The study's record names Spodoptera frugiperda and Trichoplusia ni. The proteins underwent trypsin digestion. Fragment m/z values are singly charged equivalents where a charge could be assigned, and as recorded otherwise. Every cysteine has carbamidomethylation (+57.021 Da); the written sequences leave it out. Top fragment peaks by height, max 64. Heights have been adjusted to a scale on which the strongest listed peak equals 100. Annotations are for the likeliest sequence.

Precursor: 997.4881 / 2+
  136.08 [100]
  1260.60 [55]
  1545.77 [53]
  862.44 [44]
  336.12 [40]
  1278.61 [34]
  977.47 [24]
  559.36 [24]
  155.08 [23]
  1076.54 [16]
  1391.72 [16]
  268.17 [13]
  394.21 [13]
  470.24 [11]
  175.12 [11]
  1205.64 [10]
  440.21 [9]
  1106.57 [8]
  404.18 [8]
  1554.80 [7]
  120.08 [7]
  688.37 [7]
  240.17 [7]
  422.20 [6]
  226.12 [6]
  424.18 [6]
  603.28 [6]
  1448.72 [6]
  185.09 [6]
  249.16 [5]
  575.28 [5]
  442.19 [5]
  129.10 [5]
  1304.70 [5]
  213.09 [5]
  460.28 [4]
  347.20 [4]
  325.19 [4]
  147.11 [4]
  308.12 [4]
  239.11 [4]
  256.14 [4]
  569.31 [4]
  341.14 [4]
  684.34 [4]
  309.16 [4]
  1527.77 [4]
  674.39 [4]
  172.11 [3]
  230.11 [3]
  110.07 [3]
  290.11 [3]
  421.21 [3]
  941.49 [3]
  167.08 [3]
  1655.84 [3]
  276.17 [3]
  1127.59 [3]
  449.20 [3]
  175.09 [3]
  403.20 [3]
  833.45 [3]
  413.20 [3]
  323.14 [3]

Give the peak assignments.
175.12 -> y1 | 276.17 -> y2 | 347.20 -> y3 | 460.28 -> y4 | 559.36 -> y5 | 674.39 -> y6 | 862.44 -> y8 | 977.47 -> y9 | 1076.54 -> y10 | 1278.61 -> y11 | 1448.72 -> y13 | 1545.77 -> y14 | 336.12 -> b3 | 449.20 -> b4 | 603.28 -> b6 | 1260.60 -> y11-H2O | 308.12 -> a3 | 421.21 -> a4 | 575.28 -> a6 | 155.08 -> int PG | 268.17 -> int IPG | 470.24 -> int PGIW(+15.99) | 569.31 -> int PGIW(+15.99)V | 684.34 -> int PGIW(+15.99)VD | 136.08 -> immonium Y

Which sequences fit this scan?
1. GDYIPGIW(+15.99)VDGMDVLATR | 99%